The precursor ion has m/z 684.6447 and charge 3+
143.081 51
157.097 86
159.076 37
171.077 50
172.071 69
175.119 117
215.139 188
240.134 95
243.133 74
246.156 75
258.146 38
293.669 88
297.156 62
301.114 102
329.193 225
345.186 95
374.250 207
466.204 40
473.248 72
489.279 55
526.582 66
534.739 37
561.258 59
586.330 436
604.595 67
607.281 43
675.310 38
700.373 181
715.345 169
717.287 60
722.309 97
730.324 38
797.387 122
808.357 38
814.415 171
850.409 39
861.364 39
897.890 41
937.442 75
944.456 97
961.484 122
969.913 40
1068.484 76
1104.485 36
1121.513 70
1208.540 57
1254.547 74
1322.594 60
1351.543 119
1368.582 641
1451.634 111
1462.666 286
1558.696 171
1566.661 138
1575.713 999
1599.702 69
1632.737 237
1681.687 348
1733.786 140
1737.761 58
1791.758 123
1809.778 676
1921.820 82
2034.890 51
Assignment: LEKDDENSC[+57.0215]FNNPDKAR
Probability: 90%
Modified residues: carbamidomethylation on C9; Formula: C83H130N26O33S; Monoisotopic mass: 2050.9014 Da; Matched intensity: 45%; From protein: Nematocyst expressed protein 3 (v1g238654, A7RJ12); Location: 63-79; Neutral mass: 2050.912 Da
Peak identities: [(175.12, "y1"), (246.16, "y2"), (374.25, "y3"), (489.28, "y4"), (586.33, "y5"), (293.67, "y5++"), (700.37, "y6"), (814.42, "y7"), (961.48, "y8"), (1121.51, "y9"), (561.26, "y9++"), (1208.54, "y10"), (1322.59, "y11"), (1451.63, "y12"), (1566.66, "y13"), (1681.69, "y14"), (1809.78, "y15"), (969.91, "y16++"), (243.13, "b2"), (730.32, "b6"), (466.20, "b8++"), (797.39, "y7-NH3"), (944.46, "y8-NH3"), (1104.49, "y9-NH3"), (1791.76, "y15-H2O"), (215.14, "a2"), (240.13, "internal EK-H2O"), (258.15, "internal EK")]

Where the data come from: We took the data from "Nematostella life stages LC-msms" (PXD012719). Taxonomy: Nematostella vectensis. The protein sample was treated with trypsin for digestion. Instrument | Q Exactive. Fragment m/z values are singly charged equivalents where a charge could be assigned, and as recorded otherwise.